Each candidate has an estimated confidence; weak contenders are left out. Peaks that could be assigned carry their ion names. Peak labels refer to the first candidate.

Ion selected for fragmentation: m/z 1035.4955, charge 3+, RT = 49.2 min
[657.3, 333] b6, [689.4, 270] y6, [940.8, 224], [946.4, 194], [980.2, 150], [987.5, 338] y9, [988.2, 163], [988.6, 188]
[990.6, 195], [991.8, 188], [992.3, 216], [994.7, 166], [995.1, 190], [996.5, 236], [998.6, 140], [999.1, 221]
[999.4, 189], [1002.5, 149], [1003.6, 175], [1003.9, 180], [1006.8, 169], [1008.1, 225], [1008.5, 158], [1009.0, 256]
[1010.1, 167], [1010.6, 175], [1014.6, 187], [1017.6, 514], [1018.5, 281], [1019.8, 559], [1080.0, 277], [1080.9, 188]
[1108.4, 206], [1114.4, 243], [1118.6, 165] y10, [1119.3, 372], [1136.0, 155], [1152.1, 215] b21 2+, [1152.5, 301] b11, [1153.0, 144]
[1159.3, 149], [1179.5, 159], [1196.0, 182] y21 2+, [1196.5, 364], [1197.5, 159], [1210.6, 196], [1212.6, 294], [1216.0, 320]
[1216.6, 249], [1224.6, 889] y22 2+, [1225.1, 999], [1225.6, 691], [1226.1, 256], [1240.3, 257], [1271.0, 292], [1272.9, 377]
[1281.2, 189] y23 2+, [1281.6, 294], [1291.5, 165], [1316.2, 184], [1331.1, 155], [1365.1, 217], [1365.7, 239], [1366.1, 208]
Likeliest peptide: DLAMLIGPDEPWLDTDGFMNALDENLAK, probability 0.90
Molecular formula: C137H210N32O46S2; Calculated monoisotopic mass: 3103.4518 Da; Error: +4.1 ppm; Explained intensity: 17%; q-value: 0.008; Protein: Isocitrate dehydrogenase [NADP] (Blon_1051, B7GQR3); Protein positions: 375-402; Protein's organism: Bifidobacterium longum

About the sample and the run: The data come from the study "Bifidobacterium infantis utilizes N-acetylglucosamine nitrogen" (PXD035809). Species listed for the study: Bifidobacterium longum subsp. infantis and Bifidobacterium longum subsp. infantis ATCC 15697 = JCM 1222 = DSM 20088. Conditions of this sample: strain: ATCC 15697 (UMA 272); material: cells; medium: modified MRS with L-cysteine 0.03% only; time: mid-exponential phase. Digestion enzyme: trypsin. The experiment used Orbitrap Fusion as its mass spectrometer. Expect fragment mass errors of up to 0.5 m/z.